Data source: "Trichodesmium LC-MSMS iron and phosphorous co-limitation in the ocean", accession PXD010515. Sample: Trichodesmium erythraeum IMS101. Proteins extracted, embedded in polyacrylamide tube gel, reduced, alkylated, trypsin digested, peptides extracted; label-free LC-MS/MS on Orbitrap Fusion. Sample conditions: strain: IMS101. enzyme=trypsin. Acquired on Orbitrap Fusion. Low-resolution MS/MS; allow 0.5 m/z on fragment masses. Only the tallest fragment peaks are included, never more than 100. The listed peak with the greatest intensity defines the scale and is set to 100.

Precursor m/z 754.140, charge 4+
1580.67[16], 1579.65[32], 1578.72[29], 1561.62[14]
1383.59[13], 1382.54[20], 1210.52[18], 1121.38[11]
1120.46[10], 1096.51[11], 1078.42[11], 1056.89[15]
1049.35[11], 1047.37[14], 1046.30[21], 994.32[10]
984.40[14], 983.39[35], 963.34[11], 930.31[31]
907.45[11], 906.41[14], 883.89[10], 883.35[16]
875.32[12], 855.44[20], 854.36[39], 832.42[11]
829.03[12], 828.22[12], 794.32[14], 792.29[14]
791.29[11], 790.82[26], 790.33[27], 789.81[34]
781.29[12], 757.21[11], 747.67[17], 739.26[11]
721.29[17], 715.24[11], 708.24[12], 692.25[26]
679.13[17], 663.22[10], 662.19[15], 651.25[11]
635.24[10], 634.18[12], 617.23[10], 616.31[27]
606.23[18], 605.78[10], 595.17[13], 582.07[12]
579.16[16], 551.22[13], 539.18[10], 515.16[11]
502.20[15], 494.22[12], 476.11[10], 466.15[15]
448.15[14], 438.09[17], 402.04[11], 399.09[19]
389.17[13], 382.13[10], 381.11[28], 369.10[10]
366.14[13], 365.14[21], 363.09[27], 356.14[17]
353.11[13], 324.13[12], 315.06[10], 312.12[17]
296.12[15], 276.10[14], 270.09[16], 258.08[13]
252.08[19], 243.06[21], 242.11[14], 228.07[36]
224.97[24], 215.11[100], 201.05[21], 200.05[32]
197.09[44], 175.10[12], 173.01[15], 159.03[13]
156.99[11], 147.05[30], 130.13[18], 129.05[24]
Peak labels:
147.05 → y1 +K
276.10 → y2 +E
389.17 → y3 +L
502.20 → y4 +L
616.31 → y5 +N
854.36 → y7 +TH
983.39 → y8 +E
1096.51 → y9 +L
1210.52 → y10 +N
605.78 → y10++
1382.54 → y12 +GD
1578.72 → y14 +PV
789.81 → y14++
883.35 → y15++ +W
243.06 → b2 +EL
129.05 → y1-H2O
258.08 → y2-H2O
399.09 → b4-H2O
215.11 → a2
159.03 → W immonium
617.23 → y5 iso1
855.44 → y7 iso1
984.40 → y8 iso1
1383.59 → y12 iso1
1579.65 → y14 iso1
Peptide: ELSSLNIQLNHWPVGDNLETHNLLEK
ID confidence: 0.99
Close rivals: none
Modified residues: none | Formula: C133H209N37O43 | Theoretical neutral mass: 3012.5305 Da | Share of listed intensity explained: 34% | Cleavages seen: 13 of 25 | Taxon: Trichodesmium erythraeum | Neutral mass: 3012.531 Da